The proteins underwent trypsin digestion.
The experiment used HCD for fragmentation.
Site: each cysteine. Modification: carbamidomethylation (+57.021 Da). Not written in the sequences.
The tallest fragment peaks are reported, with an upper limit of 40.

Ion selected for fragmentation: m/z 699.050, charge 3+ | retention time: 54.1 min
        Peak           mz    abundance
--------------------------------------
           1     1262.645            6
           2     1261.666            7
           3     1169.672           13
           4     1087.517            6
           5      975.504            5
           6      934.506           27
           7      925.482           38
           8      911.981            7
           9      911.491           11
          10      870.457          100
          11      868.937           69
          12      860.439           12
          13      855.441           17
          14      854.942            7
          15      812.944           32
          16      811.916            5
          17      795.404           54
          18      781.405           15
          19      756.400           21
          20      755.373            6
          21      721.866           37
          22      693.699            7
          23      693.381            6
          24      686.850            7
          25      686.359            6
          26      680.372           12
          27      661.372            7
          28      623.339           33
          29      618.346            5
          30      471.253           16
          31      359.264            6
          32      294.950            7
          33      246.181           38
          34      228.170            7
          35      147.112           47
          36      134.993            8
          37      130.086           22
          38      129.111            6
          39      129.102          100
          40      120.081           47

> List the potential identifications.
- GGLKDLFERGPSNAFFLVK | very strong

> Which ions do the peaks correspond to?
mz,ion
147.112,y1
246.181,y2
359.264,y3
618.346,y11++
756.400,y13++
812.944,y14++
870.457,y15++
934.506,y16++
623.339,y16+++
471.253,b5
860.439,b8
686.359,b13++
721.866,b14++
795.404,b15++
868.937,b16++
925.482,b17++
129.102,y1-H2O
130.086,y1-NH3
228.170,y2-H2O
120.081,imm(F)